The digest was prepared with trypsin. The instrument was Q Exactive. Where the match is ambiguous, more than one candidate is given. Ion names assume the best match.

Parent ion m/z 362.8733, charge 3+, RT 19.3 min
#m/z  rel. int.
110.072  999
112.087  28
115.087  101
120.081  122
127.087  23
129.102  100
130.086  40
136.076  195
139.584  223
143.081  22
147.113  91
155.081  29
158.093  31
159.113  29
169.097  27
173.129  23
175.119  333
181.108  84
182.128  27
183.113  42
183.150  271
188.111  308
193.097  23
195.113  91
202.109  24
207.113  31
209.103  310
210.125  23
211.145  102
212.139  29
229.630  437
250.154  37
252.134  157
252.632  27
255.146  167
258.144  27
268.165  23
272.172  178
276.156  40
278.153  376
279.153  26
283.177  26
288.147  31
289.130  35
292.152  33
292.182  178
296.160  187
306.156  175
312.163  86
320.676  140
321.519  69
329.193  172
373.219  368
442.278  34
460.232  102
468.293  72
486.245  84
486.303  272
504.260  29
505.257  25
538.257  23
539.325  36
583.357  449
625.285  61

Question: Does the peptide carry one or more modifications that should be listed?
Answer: No modifications to list.

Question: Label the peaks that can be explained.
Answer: 175.119 (y1 +R), 272.172 (y2 +P), 373.219 (y3 +T), 486.303 (y4 +I), 583.357 (y5 +P), 292.182 (y5(2+)), 209.103 (b2 +HA), 306.156 (b3 +P), 202.109 (b4(2+) +P), 504.260 (b5 +T), 252.632 (b5(2+)), 158.093 (y1-NH3), 255.146 (y2-NH3), 468.293 (y4-H2O), 283.177 (y5-H2O(2+)), 288.147 (b3-H2O), 486.245 (b5-H2O), 292.152 (b6-H2O(2+)), 181.108 (a2), 169.097 (int(AP)), 183.150 (int(PI-CO)), 195.113 (int(PP)), 211.145 (int(PI)), 296.160 (int(PPT)), 110.072 (imm(H)), 112.087 (imm(R-NH3))

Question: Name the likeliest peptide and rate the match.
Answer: HAPPTPITPR [confident, 99%]